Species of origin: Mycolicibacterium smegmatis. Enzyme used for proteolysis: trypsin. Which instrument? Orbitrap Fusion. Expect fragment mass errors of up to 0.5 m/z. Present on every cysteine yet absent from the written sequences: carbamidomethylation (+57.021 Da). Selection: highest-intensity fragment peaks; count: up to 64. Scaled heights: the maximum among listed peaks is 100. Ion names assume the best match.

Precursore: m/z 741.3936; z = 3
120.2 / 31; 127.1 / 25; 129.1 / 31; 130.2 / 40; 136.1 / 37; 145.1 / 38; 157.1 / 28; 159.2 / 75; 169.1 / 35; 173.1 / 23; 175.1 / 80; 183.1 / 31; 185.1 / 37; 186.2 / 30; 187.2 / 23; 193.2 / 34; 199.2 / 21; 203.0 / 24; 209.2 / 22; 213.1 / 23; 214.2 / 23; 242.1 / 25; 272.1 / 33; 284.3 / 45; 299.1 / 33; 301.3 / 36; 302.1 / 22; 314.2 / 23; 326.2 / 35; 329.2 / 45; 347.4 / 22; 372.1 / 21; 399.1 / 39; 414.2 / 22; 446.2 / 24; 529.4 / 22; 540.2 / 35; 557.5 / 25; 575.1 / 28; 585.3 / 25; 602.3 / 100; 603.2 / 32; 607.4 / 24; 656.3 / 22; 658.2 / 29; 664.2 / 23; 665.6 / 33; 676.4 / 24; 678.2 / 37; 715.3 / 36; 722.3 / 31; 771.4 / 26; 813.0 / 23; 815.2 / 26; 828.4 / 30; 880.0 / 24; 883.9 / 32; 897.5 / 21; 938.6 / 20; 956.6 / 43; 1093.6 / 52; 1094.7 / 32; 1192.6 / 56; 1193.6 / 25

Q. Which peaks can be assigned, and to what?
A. {"y5": 602.3, "y1": 175.1, "b2": 159.2, "y8": 956.6, "y12 2+": 678.2, "y6": 715.3, "b3": 272.1, "y5 iso1": 603.2, "y7": 828.4, "b7": 658.2, "y1-H2O": 157.1, "b8": 771.4, "y5-NH3": 585.3}

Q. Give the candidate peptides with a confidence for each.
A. SALAEEGLPLDAVQLLPSQDR (99%)